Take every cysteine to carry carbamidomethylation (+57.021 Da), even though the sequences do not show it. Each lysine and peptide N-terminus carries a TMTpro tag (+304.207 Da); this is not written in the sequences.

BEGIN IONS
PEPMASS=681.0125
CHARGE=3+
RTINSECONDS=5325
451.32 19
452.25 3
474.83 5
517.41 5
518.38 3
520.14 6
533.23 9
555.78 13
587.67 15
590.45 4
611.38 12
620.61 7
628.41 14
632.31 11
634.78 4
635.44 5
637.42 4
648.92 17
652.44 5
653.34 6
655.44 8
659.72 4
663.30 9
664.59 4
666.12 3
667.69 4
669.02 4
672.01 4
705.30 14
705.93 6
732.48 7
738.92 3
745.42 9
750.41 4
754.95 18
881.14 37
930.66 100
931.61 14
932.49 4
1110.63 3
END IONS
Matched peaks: [(533.23, "y4"), (632.31, "y5"), (745.42, "y6"), (655.44, "y10++"), (732.48, "b4"), (1110.63, "b7"), (555.78, "b7++"), (648.92, "b8++"), (705.30, "b9++"), (754.95, "b10++"), (881.14, "b12++"), (930.66, "b13++")]
Rank 1: LNSLCM[+15.9949]AWLVDHVY
Confidence: near certain
Modified residues: oxidation on M6
Precursor mass error: +1.1 ppm
Intensity explained: 58%
Cleavage: one end was not made by the enzyme
Stretches of unproven order: L1-L4, C5-A7, D11-H12

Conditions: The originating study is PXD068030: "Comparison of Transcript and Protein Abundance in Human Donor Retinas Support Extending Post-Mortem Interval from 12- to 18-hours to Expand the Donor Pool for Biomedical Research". The material is from Homo sapiens. Conditions of this sample: material: retina (macular punch inferior to fovea); mixed in multiplex: post-mortem interval 12 h and 18 h, 7 donors; fraction: high pH fraction 30% acetonitrile. Proteolysis was carried out with trypsin. Instrument: Orbitrap Eclipse; fragmentation: CID. Low-resolution MS/MS; allow 0.5 m/z on fragment masses.